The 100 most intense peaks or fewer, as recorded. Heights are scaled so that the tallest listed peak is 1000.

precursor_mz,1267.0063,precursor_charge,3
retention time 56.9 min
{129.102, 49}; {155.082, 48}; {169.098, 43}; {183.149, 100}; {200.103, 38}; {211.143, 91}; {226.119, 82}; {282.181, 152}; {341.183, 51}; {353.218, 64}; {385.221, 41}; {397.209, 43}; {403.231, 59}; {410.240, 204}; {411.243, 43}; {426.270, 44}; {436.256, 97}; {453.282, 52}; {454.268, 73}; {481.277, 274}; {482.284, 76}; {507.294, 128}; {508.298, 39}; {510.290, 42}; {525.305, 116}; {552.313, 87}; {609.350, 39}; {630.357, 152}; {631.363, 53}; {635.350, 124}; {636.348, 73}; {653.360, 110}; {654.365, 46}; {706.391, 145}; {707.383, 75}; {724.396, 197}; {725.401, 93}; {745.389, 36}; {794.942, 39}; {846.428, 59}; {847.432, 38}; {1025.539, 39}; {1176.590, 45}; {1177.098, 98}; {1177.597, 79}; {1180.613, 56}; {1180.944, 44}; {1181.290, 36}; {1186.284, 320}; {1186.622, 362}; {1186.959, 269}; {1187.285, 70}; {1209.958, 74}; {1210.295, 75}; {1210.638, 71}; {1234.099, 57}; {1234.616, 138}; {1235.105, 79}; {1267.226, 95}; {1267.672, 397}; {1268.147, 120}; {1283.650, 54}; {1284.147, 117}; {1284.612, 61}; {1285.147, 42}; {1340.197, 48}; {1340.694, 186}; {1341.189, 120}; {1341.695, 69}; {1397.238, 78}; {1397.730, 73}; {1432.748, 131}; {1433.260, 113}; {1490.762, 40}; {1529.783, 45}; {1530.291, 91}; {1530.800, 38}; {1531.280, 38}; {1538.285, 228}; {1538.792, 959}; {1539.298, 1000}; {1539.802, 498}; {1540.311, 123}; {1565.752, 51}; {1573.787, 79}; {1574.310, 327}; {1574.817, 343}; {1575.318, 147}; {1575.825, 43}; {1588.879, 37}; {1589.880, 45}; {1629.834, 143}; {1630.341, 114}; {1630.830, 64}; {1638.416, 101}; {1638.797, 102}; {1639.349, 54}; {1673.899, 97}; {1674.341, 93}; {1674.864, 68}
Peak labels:
  403.231 y3
  630.357 y5
  745.389 y6
  846.428 y7
  1588.879 y13
  794.942 y13^2
  1176.590 y20^2
  1234.099 y21^2
  1283.650 y22^2
  1340.197 y23^2
  1538.285 y27^2
  1573.787 y28^2
  341.183 b4
  454.268 b5
  525.305 b6
  653.360 b7
  724.396 b8
  129.102 y1-H2O
  385.221 y3-H2O
  1529.783 y27-NH3^2
  155.082 b2-H2O
  226.119 b3-H2O
  436.256 b5-H2O
  507.294 b6-H2O
  635.350 b7-H2O
  706.391 b8-H2O
  707.383 b8-NH3
  426.270 a5
  282.181 APL internal
  353.218 APLA internal
  397.209 PDAL internal
  410.240 PLAQ internal
  481.277 PLAQA internal
  510.290 PDALL internal
  411.243 PLAQ internal+i
  482.284 PLAQA internal+i
  508.298 b6-H2O+i
  631.363 y5+i
  654.365 b7+i
  725.401 b8+i
  847.432 y7+i
  1177.098 y20^2+i
  1177.597 y20^2+2i
  1284.147 y22^2+i
  1530.291 y27-NH3^2+i
  1530.800 y27-NH3^2+2i
  1589.880 y13+i
Leading candidate: ATAPLAQAPDALLVDTSDMTIDQVVRFITDNIQQK
Reliability: 90%
Alternatives: none
Modifications: none
Matched intensity: 33%
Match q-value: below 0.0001
From protein: Cytidylate kinase (cmk, B2UPF4)
Protein positions: 175-209
Protein's organism: Akkermansia muciniphila

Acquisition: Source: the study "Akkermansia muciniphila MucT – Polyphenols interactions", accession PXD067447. Derived from Akkermansia muciniphila ATCC BAA-835. Sample conditions: strain: MucT (ATCC BAA-835); material: cells; medium: basal medium; treatment: vehicle control; time: 21 h. Proteolysis was carried out with trypsin. Spectra were acquired by HCD fragmentation; the instrument was Orbitrap Exploris 480.